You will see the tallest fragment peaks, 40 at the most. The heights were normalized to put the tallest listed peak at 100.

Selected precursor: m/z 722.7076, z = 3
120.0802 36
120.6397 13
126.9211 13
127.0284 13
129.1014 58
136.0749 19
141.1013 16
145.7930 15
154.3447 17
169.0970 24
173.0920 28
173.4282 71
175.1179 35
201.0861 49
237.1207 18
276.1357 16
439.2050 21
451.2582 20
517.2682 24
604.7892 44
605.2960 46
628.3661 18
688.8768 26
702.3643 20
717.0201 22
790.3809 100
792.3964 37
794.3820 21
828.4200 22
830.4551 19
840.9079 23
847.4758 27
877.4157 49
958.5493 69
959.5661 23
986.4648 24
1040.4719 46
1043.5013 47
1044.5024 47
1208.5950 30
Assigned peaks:
175.1179 y1
790.3809 y7
877.4157 y8
439.2050 y8++
1040.4719 y9
604.7892 y11++
830.4551 b8
958.5493 b9
688.8768 b13++
717.0201 prec-NH3+++
120.0802 imm(F)
136.0749 imm(Y)
605.2960 y11++ iso1
Putative peptide: TSGFRPIAKPAYSPASWSSR - highly likely
Formula: C98H148N28O28; Precursor mass error: -0.4 ppm; Bonds covered: 6 of 19; Neutral mass: 2165.101 Da; Residues the ladder does not order: T1-A8, P10-A11, P14-S19

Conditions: In terms of species, the sample is from Homo sapiens. Sample conditions: strain: HaCaT; material: keratinocyte cell lysate; medium: DMEM with 10% fetal bovine serum. Proteolytic enzyme: trypsin. Fragment spectra were generated by HCD and measured on Orbitrap Fusion.